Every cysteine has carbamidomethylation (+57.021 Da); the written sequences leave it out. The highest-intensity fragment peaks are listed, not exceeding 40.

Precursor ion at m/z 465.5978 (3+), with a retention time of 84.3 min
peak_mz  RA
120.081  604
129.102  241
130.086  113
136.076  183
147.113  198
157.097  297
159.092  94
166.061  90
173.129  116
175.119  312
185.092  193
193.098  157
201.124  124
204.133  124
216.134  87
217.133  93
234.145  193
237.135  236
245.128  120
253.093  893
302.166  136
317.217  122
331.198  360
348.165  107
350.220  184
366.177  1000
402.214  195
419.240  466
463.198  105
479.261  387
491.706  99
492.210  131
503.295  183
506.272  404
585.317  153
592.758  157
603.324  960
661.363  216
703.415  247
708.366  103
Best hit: DHILISIPSPFR - 99%
Mass error: -0.2 ppm | Explained intensity: 66% | Backbone bonds with an ion: 7 of 11 | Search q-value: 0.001 | Source protein: Mucin-2 (Fcgbpl1, E9PVG8) | Protein positions: 2144-2155 | Organism: Mus musculus | Measured neutral mass: 1393.772 Da | Termini: one end was not made by the enzyme | Order not shown by the fragments: D1-H2, I5-I7, P10-F11
Matched peaks:
  120.081 immonium F
  157.097 PS-CO internal
  173.129 IS-CO internal
  175.119 y1
  185.092 PS internal
  201.124 IS internal
  245.128 y4-NH3²⁺
  253.093 b2
  302.166 y5²⁺
  348.165 b3-H2O
  366.177 b3
  402.214 y3-NH3
  419.240 y3
  479.261 b4
  506.272 y4
  585.317 y5-H2O
  603.324 y5
  661.363 b6-H2O

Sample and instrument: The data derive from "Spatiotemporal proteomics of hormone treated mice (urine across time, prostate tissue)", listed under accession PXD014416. Source species: Mus musculus. Recorded for this sample: material: prostate; treatment: untreated; time: 8 weeks. The protease here was trypsin. Measured on Q Exactive (HCD).